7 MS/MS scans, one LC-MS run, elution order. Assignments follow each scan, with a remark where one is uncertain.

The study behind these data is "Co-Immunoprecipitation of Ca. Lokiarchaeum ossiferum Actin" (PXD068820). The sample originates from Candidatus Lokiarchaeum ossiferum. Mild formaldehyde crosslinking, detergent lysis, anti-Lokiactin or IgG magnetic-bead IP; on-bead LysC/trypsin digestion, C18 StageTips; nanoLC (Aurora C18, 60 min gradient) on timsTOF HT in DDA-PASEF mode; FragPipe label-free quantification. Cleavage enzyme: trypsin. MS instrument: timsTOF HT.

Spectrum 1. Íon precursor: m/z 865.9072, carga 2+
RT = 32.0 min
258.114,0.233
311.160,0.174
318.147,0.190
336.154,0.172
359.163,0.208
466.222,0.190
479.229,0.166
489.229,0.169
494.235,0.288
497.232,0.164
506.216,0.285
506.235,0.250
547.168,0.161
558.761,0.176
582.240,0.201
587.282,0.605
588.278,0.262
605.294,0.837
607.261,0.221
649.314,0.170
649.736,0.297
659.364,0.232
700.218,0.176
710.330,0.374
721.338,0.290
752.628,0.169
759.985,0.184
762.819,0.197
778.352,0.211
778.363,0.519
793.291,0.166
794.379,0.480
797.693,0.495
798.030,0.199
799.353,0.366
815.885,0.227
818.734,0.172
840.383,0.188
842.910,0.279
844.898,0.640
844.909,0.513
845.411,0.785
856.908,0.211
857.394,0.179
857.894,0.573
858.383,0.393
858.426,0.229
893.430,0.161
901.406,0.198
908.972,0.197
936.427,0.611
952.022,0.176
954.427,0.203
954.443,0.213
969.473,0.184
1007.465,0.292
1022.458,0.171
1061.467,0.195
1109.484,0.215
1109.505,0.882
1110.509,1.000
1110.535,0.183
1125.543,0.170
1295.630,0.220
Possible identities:
#1 TSFTSVSRSGGGGGGGFGR | tentative
Fragment ions:
m/z 605.294: b6-H2O
m/z 936.427: b9-NH3
m/z 778.363: y10
m/z 710.330: b7
m/z 721.338: y9
m/z 506.216: b5-H2O
m/z 856.908: precursor-H2O^2+
m/z 318.147: b3-H2O
m/z 857.394: precursor-NH3^2+
m/z 336.154: b3
m/z 497.232: b10-NH3^2+

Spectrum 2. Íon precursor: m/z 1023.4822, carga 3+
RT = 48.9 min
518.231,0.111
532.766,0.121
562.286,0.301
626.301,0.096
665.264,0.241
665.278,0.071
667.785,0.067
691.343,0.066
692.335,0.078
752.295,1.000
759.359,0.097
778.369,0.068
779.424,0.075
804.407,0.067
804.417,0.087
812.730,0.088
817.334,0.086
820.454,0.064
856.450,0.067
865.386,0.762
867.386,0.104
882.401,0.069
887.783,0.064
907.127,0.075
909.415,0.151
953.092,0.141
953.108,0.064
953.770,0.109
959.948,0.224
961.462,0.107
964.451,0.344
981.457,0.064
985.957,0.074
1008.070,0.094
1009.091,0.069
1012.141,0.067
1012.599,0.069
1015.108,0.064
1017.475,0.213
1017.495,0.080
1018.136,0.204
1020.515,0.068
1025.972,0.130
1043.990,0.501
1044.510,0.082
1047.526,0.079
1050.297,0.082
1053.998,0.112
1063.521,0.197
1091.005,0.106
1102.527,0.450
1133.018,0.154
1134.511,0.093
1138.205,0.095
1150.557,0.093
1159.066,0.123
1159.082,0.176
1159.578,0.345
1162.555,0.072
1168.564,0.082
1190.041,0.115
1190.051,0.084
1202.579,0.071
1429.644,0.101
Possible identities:
#1 VLYDAELSQMQTHVSDTSVVLSM(+15.99)DNNR | fairly confident
Molecular formula: C127H206N36O48S2; Theoretical neutral mass: 3067.4227 Da; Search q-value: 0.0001
Fragment ions:
m/z 752.295: y6
m/z 865.386: y7
m/z 1043.990: b19-H2O^2+
m/z 1102.527: b20^2+
m/z 964.451: y8
m/z 562.286: b5
m/z 665.264: y5
m/z 959.948: b17^2+
m/z 1017.475: precursor-H2O^3+
m/z 1063.521: y9
m/z 1133.018: y20^2+
m/z 909.415: b16^2+
m/z 1159.066: b21^2+
m/z 518.231: y4
m/z 626.301: y11^2+
m/z 1150.557: b10
m/z 804.417: b7
m/z 1202.579: b22^2+
m/z 691.343: b6

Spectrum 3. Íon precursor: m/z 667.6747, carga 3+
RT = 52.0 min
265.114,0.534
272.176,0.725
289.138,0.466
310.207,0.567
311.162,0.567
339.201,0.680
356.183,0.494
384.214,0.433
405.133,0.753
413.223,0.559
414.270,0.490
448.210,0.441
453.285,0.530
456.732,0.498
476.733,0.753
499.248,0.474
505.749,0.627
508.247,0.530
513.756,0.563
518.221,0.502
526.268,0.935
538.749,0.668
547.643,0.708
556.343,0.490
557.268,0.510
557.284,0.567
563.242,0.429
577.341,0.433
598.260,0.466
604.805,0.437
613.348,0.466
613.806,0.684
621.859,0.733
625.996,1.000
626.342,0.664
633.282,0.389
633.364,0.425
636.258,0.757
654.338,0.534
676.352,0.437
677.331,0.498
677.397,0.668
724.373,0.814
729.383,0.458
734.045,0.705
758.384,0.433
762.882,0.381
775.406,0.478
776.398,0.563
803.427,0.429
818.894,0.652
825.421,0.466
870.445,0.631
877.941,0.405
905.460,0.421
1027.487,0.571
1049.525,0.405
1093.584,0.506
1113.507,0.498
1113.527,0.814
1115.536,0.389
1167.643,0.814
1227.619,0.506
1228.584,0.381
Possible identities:
#1 DLYGNIVLSGGSTM(+15.99)YPGLK | confident
Molecular formula: C89H141N21O29S; Theoretical neutral mass: 1999.9925 Da; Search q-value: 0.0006; From protein: Actin, cytoplasmic 2 (NEF87_003313, A0ABY6HUK8)
Fragment ions:
m/z 724.373: y6
m/z 1113.527: y11
m/z 476.733: y9-NH3^2+
m/z 613.806: y12^2+
m/z 513.756: y10^2+
m/z 654.338: y13-H2O^2+
m/z 557.268: y11^2+
m/z 456.732: y8^2+
m/z 414.270: y4
m/z 775.406: b7
m/z 825.421: y7
m/z 448.210: y8-NH3^2+
m/z 604.805: y12-H2O^2+
m/z 577.341: y5
m/z 758.384: b7-NH3
m/z 563.242: b5
m/z 877.941: y17-H2O^2+
m/z 1049.525: y11-CH4SO

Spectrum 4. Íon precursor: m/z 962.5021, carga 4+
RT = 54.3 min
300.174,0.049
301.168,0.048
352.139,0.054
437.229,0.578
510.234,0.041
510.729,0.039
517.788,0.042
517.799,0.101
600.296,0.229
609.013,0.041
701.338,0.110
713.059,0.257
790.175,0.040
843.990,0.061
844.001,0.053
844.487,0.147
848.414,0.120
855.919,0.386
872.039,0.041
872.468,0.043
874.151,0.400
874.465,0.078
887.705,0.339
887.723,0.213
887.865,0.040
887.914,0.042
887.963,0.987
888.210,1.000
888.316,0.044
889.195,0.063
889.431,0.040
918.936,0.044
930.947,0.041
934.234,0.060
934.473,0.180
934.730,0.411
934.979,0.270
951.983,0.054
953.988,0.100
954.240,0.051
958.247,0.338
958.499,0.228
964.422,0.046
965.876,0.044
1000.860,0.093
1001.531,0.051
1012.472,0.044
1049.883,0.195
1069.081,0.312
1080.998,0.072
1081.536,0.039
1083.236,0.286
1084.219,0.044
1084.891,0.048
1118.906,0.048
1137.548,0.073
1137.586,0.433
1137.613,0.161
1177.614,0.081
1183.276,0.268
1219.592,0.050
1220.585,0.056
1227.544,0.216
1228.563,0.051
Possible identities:
#1 IWHYTFYTDLRVDPSEHPVLLTEAPLNPRPNR | fairly confident
Molecular formula: C177H264N48O49; Theoretical neutral mass: 3845.9642 Da; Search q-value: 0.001; From protein: Actin, cytoplasmic 2 (NEF87_003313, A0ABY6HUK8)
Fragment ions:
m/z 437.229: b3
m/z 1137.586: y29^3+
m/z 874.151: y23^3+
m/z 855.919: b13^2+
m/z 887.705: y30^4+
m/z 958.247: precursor-NH3^4+
m/z 1069.081: y19^2+
m/z 1083.236: y28^3+
m/z 1183.276: y30^3+
m/z 713.059: y19^3+
m/z 600.296: b4
m/z 958.499: precursor-NH3^4+ 13C
m/z 1227.544: b9
m/z 848.414: b6
m/z 701.338: b5
m/z 517.799: y9^2+
m/z 1080.998: b17^2+
m/z 843.990: y15^2+
m/z 934.234: y31^4+
m/z 300.174: b2
m/z 1012.472: b16^2+

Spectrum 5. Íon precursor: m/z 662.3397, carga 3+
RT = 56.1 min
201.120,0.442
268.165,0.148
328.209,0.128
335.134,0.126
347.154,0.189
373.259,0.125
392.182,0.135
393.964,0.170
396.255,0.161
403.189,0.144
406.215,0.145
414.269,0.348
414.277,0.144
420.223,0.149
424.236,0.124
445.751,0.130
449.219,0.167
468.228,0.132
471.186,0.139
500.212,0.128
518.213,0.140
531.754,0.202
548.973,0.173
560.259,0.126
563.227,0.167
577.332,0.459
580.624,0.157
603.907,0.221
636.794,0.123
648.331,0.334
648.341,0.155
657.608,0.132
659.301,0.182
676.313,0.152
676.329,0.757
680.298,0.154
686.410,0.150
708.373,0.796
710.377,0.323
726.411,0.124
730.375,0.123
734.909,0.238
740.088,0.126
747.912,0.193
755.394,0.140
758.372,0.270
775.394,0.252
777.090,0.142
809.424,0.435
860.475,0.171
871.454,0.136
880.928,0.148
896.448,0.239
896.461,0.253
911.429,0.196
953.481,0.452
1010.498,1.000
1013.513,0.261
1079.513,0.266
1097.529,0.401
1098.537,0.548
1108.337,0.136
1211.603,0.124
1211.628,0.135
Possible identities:
#1 DLYGNIVLSGGSTMYPGLK | confident
Molecular formula: C89H141N21O28S; Theoretical neutral mass: 1983.9976 Da; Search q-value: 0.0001; From protein: Actin, cytoplasmic 2 (NEF87_003313, A0ABY6HUK8)
Fragment ions:
m/z 1010.498: y10
m/z 708.373: y6
m/z 676.329: b6
m/z 1098.537: y11 13C
m/z 577.332: y5
m/z 953.481: y9
m/z 201.120: a2
m/z 809.424: y7
m/z 1097.529: y11
m/z 414.269: y4
m/z 648.331: a6
m/z 758.372: b7-NH3
m/z 1079.513: y11-H2O
m/z 896.461: y8
m/z 775.394: b7
m/z 659.301: b6-NH3
m/z 268.165: int. PGL
m/z 871.454: b8-NH3
m/z 392.182: b3
m/z 335.134: int. YGN

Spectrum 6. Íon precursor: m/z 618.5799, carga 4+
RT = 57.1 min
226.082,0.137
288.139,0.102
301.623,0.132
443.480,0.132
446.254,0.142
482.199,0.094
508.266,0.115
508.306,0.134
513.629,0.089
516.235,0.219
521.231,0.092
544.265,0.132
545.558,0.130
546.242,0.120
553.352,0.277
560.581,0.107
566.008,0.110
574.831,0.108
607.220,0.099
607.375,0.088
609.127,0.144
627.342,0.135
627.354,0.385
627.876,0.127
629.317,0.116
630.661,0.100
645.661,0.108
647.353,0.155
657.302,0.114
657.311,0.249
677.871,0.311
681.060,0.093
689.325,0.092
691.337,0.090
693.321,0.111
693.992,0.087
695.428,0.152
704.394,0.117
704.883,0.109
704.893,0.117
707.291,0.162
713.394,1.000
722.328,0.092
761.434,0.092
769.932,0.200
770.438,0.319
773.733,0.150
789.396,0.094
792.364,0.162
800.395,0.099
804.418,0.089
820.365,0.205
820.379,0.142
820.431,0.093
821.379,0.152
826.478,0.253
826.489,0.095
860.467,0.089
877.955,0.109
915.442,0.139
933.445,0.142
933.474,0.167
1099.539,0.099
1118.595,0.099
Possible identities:
#1 IEGEDLYLIATSEQTLAALHRK | fairly confident
Molecular formula: C109H179N29O36; Theoretical neutral mass: 2470.3068 Da; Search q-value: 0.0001; From protein: Serine--tRNA ligase (NEF87_002830, A0ABY6HSQ2)
Fragment ions:
m/z 713.394: y13^2+
m/z 627.354: y11^2+
m/z 770.438: y14^2+ 13C
m/z 677.871: y12^2+
m/z 553.352: y4
m/z 826.478: y15^2+
m/z 657.311: b6
m/z 769.932: y14^2+
m/z 695.428: y6
m/z 933.445: b8
m/z 820.379: b7
m/z 915.442: b8-H2O
m/z 704.394: y13-H2O^2+
m/z 704.893: y13-H2O^2+ 13C
m/z 629.317: a6
m/z 704.883: y13-NH3^2+
m/z 574.831: y10-H2O^2+
m/z 761.434: y14-NH3^2+
m/z 513.629: y14^3+
m/z 607.375: y5-NH3

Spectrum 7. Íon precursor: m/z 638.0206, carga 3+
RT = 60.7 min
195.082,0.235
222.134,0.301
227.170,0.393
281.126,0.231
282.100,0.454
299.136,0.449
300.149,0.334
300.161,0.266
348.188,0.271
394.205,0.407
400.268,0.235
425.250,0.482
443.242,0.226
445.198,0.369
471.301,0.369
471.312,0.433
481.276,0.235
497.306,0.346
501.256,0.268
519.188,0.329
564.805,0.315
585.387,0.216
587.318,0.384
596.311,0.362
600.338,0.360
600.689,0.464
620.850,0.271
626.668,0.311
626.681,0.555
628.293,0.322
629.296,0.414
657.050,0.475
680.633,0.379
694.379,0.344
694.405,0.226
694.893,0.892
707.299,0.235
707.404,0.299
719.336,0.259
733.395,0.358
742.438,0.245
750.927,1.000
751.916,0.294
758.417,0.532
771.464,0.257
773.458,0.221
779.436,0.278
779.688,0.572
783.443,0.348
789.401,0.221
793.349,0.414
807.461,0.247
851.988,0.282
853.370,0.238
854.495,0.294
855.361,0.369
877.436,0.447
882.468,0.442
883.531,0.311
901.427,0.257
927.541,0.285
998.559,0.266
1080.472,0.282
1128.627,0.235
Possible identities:
#1 NPSIIFIDEIDAIAPKR | fairly confident
Molecular formula: C87H142N22O26; Theoretical neutral mass: 1911.0466 Da; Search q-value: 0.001; From protein: VCP-like ATPase (NEF87_004010, A0ABY6HW16)
Fragment ions:
m/z 750.927: y13^2+
m/z 299.136: b3
m/z 882.468: b8-H2O
m/z 394.205: b4-H2O
m/z 471.301: y4
m/z 694.379: y12^2+
m/z 883.531: y8
m/z 620.850: y11^2+
m/z 807.461: y14^2+
m/z 400.268: y3
m/z 281.126: b3-H2O